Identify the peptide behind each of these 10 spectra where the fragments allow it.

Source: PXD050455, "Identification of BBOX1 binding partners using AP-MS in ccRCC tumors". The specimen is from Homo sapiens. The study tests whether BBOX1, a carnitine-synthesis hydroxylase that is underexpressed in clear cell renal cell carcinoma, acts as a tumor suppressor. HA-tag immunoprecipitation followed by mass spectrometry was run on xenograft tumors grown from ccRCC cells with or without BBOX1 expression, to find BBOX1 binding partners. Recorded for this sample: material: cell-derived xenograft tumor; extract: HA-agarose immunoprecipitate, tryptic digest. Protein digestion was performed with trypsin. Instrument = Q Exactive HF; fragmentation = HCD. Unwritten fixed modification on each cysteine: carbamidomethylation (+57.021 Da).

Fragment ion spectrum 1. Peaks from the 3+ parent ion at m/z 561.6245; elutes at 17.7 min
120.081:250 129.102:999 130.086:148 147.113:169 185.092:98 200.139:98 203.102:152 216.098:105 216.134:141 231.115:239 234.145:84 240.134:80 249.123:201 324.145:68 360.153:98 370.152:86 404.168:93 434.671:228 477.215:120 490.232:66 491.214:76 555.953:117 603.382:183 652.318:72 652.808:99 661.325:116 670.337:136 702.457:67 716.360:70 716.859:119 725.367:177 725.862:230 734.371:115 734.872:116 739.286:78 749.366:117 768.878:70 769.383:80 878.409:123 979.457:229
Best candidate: SKQLEDELVSLQKK and a calcium ion in place of two protons (+37.947 Da), position not fixed by the fragments
Certainty: good
Source protein: Tropomyosin alpha-1 chain (TPM1, P09493)
Peak assignments:
120.081 250 ?
129.102 999 y1-18
130.086 148 y1-17
147.113 169 y1
185.092 98 ?
200.139 98 ?
203.102 152 ?
216.098 105 ?
216.134 141 b2
231.115 239 ?
234.145 84 ?
240.134 80 ?
249.123 201 ?
324.145 68 ?
360.153 98 ?
370.152 86 b6^2+
404.168 93 ?
434.671 228 b7^2+
477.215 120 ?
490.232 66 ?
491.214 76 b8^2+
555.953 117 precursor-17^3+
603.382 183 y5
652.318 72 ?
652.808 99 ?
661.325 116 ?
670.337 136 y11^2+
702.457 67 y6
716.360 70 ?
716.859 119 ?
725.367 177 y12-18^2+
725.862 230 y12-17^2+
734.371 115 y12^2+
734.872 116 y12^2+ isotope
739.286 78 b6
749.366 117 ?
768.878 70 b13^2+
769.383 80 b13^2+ isotope
878.409 123 ?
979.457 229 ?

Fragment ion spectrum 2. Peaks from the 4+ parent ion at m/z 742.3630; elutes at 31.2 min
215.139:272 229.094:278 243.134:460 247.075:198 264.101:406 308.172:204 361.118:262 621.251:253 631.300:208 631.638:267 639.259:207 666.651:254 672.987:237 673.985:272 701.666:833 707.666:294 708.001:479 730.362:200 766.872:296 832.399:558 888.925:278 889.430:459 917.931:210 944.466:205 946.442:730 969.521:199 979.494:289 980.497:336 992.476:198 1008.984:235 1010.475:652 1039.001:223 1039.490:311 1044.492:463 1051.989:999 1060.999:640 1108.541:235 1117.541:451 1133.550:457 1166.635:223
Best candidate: not identified

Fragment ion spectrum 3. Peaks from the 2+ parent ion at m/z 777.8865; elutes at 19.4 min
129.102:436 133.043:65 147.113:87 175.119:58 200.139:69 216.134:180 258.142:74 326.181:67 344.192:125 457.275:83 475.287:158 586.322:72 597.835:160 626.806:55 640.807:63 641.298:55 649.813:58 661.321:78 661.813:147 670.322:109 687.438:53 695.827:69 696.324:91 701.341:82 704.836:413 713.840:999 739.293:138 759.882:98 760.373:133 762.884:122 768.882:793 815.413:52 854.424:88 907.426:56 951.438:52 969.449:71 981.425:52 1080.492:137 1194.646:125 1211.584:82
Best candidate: SKQLEDELVSLQK plus a calcium ion in place of two protons (+37.947 Da), site not determined
Certainty: good
Source protein: Tropomyosin alpha-1 chain (TPM1, P09493)
Peak assignments:
129.102 436 y1-18
133.043 65 ?
147.113 87 y1
175.119 58 ?
200.139 69 ?
216.134 180 b2
258.142 74 y2-17
326.181 67 b3-18
344.192 125 b3
457.275 83 b4
475.287 158 y4
586.322 72 b5
597.835 160 ?
626.806 55 ?
640.807 63 b11^2+
641.298 55 ?
649.813 58 ?
661.321 78 y11-18^2+
661.813 147 y11-17^2+
670.322 109 y11^2+
687.438 53 y6
695.827 69 b12-18^2+
696.324 91 b12-17^2+
701.341 82 b6
704.836 413 b12^2+
713.840 999 ?
739.293 138 ?
759.882 98 ?
760.373 133 ?
762.884 122 ?
768.882 793 precursor-18^2+
815.413 52 ?
854.424 88 y7
907.426 56 ?
951.438 52 y8-18
969.449 71 y8
981.425 52 b8
1080.492 137 b9
1194.646 125 ?
1211.584 82 y10

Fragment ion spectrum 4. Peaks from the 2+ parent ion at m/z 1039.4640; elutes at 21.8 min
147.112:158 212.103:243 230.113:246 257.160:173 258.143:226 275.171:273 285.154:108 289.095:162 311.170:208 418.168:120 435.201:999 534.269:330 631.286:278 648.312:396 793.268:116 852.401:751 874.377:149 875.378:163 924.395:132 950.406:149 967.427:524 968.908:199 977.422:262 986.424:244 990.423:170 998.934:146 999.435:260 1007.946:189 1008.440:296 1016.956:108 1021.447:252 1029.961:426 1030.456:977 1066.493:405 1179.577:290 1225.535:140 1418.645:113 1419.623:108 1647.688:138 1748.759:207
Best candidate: QTVTGGDSEIVDGFNVCQK plus an aluminium ion in place of three protons (+23.958 Da), site not determined
Certainty: good
Source protein: Gamma-butyrobetaine dioxygenase (BBOX1, O75936)
Peak assignments:
147.112 158 y1
212.103 243 b2-18
230.113 246 b2
257.160 173 y2-18
258.143 226 y2-17
275.171 273 y2
285.154 108 ?
289.095 162 internal CQ
311.170 208 b3-18
418.168 120 ?
435.201 999 y3
534.269 330 y4
631.286 278 y5-17
648.312 396 y5
793.268 116 ?
852.401 751 y7
874.377 149 ?
875.378 163 ?
924.395 132 ?
950.406 149 y8-17
967.427 524 y8
968.908 199 ?
977.422 262 ?
986.424 244 ?
990.423 170 ?
998.934 146 ?
999.435 260 ?
1007.946 189 ?
1008.440 296 ?
1016.956 108 ?
1021.447 252 ?
1029.961 426 ?
1030.456 977 precursor-18^2+
1066.493 405 y9
1179.577 290 y10
1225.535 140 ?
1418.645 113 ?
1419.623 108 ?
1647.688 138 ?
1748.759 207 ?

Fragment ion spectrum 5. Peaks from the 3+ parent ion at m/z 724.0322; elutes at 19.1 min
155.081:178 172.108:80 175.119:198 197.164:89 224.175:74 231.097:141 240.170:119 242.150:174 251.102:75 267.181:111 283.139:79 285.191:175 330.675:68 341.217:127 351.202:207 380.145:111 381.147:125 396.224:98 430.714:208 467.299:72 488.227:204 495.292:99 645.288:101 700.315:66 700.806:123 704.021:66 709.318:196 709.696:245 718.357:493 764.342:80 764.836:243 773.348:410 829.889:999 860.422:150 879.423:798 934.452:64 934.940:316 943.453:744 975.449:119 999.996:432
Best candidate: [Carbamyl]-KIQVLQQQADDAEERAER
Certainty: good
Monoisotopic mass: 2169.0774 Da
Explained intensity: 81%
Bond coverage: 11 of 17
Stretches of unproven order: Q8-D10, A12-E13, E14-E17
Peak assignments:
155.081 178 ?
172.108 80 b1
175.119 198 y1
197.164 89 ?
224.175 74 ?
231.097 141 ?
240.170 119 ?
242.150 174 internal IQ
251.102 75 ?
267.181 111 b2-18
283.139 79 ?
285.191 175 b2
330.675 68 y5^2+
341.217 127 internal IQV
351.202 207 ?
380.145 111 ?
381.147 125 ?
396.224 98 b3-17
430.714 208 y7^2+
467.299 72 ?
488.227 204 y8^2+
495.292 99 b4-17
645.288 101 y11^2+
700.315 66 y12-18^2+
700.806 123 y12-17^2+
704.021 66 ?
709.318 196 y12^2+
709.696 245 ?
718.357 493 precursor-17^3+
764.342 80 y13-18^2+
764.836 243 y13-17^2+
773.348 410 y13^2+
829.889 999 y14^2+
860.422 150 y7
879.423 798 y15^2+
934.452 64 y16-18^2+
934.940 316 y16-17^2+
943.453 744 y16^2+
975.449 119 y8
999.996 432 y17^2+

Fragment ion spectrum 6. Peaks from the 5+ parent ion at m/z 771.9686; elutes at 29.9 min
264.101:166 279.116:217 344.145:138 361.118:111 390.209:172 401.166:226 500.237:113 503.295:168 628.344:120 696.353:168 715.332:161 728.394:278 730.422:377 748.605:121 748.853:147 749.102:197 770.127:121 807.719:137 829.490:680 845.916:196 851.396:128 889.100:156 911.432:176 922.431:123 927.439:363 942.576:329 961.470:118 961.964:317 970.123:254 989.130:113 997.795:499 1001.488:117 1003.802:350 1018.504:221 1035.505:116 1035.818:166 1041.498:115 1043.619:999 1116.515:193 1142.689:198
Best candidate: SIDDLEEKVAHAKEEN[Deamidated]LSM[Oxidation]HQMLDQTLLELNNM
Certainty: speculative
Next best: SIDDLEEKVAHAKEENLSMHQM[Oxidation]LDQTLLELNNM at M+1 (speculative); SIDDLEEKVAHAKEENLSM[Oxidation]HQMLDQTLLELNNM at M+1 (speculative); SIDDLEEKVAHAKEENLSM[Oxidation]HQMLDQTLLELN[Deamidated]NM (speculative)
Peak assignments (first sequence):
264.101 166 y2
279.116 217 ?
344.145 138 ?
361.118 111 y3-17
390.209 172 ?
401.166 226 ?
500.237 113 ?
503.295 168 ?
628.344 120 ?
696.353 168 ?
715.332 161 y6-18
728.394 278 ?
730.422 377 ?
748.605 121 ?
748.853 147 ?
749.102 197 ?
770.127 121 ?
807.719 137 ?
829.490 680 ?
845.916 196 ?
851.396 128 ?
889.100 156 ?
911.432 176 ?
922.431 123 ?
927.439 363 ?
942.576 329 ?
961.470 118 ?
961.964 317 b17^2+
970.123 254 ?
989.130 113 ?
997.795 499 ?
1001.488 117 ?
1003.802 350 ?
1018.504 221 ?
1035.505 116 ?
1035.818 166 ?
1041.498 115 ?
1043.619 999 ?
1116.515 193 ?
1142.689 198 ?

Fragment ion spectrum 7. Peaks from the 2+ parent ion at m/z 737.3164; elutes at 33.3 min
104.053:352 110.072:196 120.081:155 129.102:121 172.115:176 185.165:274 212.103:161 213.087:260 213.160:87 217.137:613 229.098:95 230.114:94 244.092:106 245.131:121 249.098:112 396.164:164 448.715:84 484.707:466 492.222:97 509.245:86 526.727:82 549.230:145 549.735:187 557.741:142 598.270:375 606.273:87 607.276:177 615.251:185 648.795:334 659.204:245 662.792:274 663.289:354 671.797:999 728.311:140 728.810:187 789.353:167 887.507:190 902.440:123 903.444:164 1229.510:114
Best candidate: MLDQTLLDLNEM with a calcium ion in place of two protons (+37.947 Da); the site is not settled
Certainty: tentative
Peak assignments:
104.053 352 immonium M
110.072 196 ?
120.081 155 ?
129.102 121 ?
172.115 176 ?
185.165 274 ?
212.103 161 ?
213.087 260 ?
213.160 87 ?
217.137 613 a2
229.098 95 ?
230.114 94 ?
244.092 106 ?
245.131 121 b2
249.098 112 ?
396.164 164 ?
448.715 84 ?
484.707 466 ?
492.222 97 ?
509.245 86 ?
526.727 82 ?
549.230 145 ?
549.735 187 ?
557.741 142 ?
598.270 375 ?
606.273 87 ?
607.276 177 ?
615.251 185 ?
648.795 334 ?
659.204 245 y5
662.792 274 ?
663.289 354 ?
671.797 999 ?
728.311 140 precursor-18^2+
728.810 187 precursor-17^2+
789.353 167 ?
887.507 190 ?
902.440 123 ?
903.444 164 ?
1229.510 114 y10

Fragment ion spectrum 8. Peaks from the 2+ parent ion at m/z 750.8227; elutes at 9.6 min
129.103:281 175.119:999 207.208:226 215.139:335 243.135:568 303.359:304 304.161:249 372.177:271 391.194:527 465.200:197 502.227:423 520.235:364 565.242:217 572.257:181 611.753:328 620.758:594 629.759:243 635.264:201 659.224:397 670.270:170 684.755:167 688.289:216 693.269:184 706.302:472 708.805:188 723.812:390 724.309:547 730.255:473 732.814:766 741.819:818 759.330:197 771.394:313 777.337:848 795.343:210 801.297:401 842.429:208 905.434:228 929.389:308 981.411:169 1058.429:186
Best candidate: no confident match

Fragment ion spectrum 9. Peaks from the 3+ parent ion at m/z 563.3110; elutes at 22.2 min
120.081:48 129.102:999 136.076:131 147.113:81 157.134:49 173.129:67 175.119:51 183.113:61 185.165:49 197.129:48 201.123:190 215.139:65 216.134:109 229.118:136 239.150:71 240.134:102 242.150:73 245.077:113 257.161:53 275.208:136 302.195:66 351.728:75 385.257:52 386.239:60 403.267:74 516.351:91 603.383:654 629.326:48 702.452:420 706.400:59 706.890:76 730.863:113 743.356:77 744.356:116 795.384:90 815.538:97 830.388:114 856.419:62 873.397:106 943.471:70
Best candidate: [Carbamyl]-SKQLEDELVSLQKK
Certainty: tentative
Peak assignments:
120.081 48 ?
129.102 999 y1-18
136.076 131 ?
147.113 81 y1
157.134 49 ?
173.129 67 internal SL-28
175.119 51 ?
183.113 61 internal SL-18
185.165 49 ?
197.129 48 ?
201.123 190 internal SL
215.139 65 ?
216.134 109 ?
229.118 136 ?
239.150 71 ?
240.134 102 ?
242.150 73 internal QL
245.077 113 internal ED
257.161 53 internal KQ
275.208 136 y2
302.195 66 y5^2+
351.728 75 y6^2+
385.257 52 y3-18
386.239 60 y3-17
403.267 74 y3
516.351 91 y4
603.383 654 y5
629.326 48 b5
702.452 420 y6
706.400 59 y12-18^2+
706.890 76 y12-17^2+
730.863 113 ?
743.356 77 ?
744.356 116 b6
795.384 90 ?
815.538 97 y7
830.388 114 ?
856.419 62 ?
873.397 106 b7
943.471 70 ?

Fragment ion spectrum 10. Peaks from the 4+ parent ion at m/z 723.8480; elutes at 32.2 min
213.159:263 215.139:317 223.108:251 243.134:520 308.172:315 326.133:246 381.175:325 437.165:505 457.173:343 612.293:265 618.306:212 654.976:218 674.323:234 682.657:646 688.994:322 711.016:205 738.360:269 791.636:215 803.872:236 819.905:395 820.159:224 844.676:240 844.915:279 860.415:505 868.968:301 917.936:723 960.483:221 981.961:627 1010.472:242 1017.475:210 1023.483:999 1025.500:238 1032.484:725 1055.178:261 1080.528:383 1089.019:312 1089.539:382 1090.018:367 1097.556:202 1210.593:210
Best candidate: VAHAKEENLSMHQMLDQTLLELN[Ammonia-loss]NM
Certainty: speculative
Next best: VAHAKEENLSMHQMLDQTLLELNN[Ammonia-loss]M (speculative)
Positional isomers that this scan does not fully resolve.
Peak assignments (first sequence):
213.159 263 ?
215.139 317 internal TL
223.108 251 ?
243.134 520 internal LE
308.172 315 b3
326.133 246 ?
381.175 325 ?
437.165 505 ?
457.173 343 y4-17
612.293 265 b16^3+
618.306 212 ?
654.976 218 b17^3+
674.323 234 b12^2+
682.657 646 ?
688.994 322 ?
711.016 205 ?
738.360 269 b13^2+
791.636 215 ?
803.872 236 b14^2+
819.905 395 ?
820.159 224 ?
844.676 240 ?
844.915 279 ?
860.415 505 b15^2+
868.968 301 ?
917.936 723 b16^2+
960.483 221 ?
981.961 627 b17^2+
1010.472 242 ?
1017.475 210 ?
1023.483 999 b18-18^2+
1025.500 238 ?
1032.484 725 b18^2+
1055.178 261 ?
1080.528 383 b19-17^2+
1089.019 312 b19^2+
1089.539 382 ?
1090.018 367 ?
1097.556 202 ?
1210.593 210 b11